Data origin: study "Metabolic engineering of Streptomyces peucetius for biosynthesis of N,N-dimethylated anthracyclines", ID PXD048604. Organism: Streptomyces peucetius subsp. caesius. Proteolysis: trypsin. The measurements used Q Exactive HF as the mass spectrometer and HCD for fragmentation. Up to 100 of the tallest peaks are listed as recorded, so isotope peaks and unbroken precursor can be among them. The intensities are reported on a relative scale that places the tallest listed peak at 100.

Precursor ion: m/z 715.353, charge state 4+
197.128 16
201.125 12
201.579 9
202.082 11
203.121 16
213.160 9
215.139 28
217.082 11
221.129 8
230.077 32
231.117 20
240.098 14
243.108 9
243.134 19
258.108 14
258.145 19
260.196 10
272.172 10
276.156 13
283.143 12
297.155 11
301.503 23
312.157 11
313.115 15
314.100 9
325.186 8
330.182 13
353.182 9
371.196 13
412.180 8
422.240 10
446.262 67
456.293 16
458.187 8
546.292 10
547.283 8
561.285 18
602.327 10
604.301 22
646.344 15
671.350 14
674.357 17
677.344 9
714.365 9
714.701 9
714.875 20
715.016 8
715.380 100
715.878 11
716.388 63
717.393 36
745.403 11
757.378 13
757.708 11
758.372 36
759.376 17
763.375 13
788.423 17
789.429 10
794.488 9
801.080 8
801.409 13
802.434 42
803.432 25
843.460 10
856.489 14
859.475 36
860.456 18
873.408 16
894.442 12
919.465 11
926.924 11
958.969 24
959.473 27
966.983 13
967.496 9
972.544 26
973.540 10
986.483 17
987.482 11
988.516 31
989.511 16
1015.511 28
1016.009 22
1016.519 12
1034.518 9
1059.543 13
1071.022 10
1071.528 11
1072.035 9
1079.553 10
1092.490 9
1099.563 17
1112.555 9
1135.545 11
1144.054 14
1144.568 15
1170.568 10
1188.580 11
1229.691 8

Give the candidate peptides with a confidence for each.
GANDTLEQLEEARDKEAWGAIN(deam)GLEK
Est. probability: 0.99
Other contenders: nothing close

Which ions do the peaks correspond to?
m/z 276.16: y2
m/z 446.26: y4
m/z 561.29: y5
m/z 674.36: y6
m/z 745.40: y7
m/z 802.43: y8
m/z 988.52: y9
m/z 1059.54: y10
m/z 1188.58: y11
m/z 894.44: y16(2+)
m/z 958.97: y17(2+)
m/z 1015.51: y18(2+)
m/z 677.34: y18(3+)
m/z 1079.55: y19(2+)
m/z 1144.05: y20(2+)
m/z 243.11: b3
m/z 258.15: y2-H2O
m/z 1170.57: y11-H2O
m/z 1071.02: y19-NH3(2+)
m/z 1135.55: y20-NH3(2+)
m/z 926.92: b17-H2O(2+)
m/z 803.43: y8 13C
m/z 959.47: y17(2+) 13C
m/z 989.51: y9 13C
m/z 1016.01: y18(2+) 13C
m/z 1016.52: y18(2+) 13C2
m/z 1071.53: y19-NH3(2+) 13C
m/z 1072.04: y19-NH3(2+) 13C2

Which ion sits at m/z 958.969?
That's y17(2+) at m/z 958.969, in other words the last 17 residues (EEARDKEAWGAINGLEK), charge 2+.

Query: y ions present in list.
y2, y4, y5, y6, y7, y8, y9, y10, y11, y16, y17, y18, y19 and y20.

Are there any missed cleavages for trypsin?
Count: 2. Location: after R13 and K15.

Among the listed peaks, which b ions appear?
b3.